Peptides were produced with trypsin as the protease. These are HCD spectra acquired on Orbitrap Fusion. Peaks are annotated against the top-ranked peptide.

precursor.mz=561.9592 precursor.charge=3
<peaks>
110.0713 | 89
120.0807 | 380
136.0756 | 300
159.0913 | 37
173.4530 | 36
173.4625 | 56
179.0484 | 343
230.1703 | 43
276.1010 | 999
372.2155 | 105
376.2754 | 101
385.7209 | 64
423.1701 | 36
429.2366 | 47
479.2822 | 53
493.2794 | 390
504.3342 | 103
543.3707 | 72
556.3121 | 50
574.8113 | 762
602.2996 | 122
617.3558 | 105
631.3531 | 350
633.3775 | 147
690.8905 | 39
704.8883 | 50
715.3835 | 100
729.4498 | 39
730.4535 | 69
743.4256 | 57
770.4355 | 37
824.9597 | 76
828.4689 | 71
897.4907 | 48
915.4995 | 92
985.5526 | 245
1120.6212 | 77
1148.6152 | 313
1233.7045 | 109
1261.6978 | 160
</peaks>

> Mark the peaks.
* 179.0484 = y1
* 276.1010 = y2
* 423.1701 = y3
* 743.4256 = b4
* 372.2155 = b4^2
* 985.5526 = b6
* 493.2794 = b6^2
* 1148.6152 = b7
* 574.8113 = b7^2
* 1261.6978 = b8
* 631.3531 = b8^2
* 704.8883 = b9^2
* 1120.6212 = a7
* 1233.7045 = a8
* 120.0807 = imm F
* 136.0756 = imm Y
* 230.1703 = intact tag

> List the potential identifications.
(+229.16)-RLEDLEYLFPC(+57.02) - firm

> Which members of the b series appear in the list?
b4, b6, b7, b8 and b9.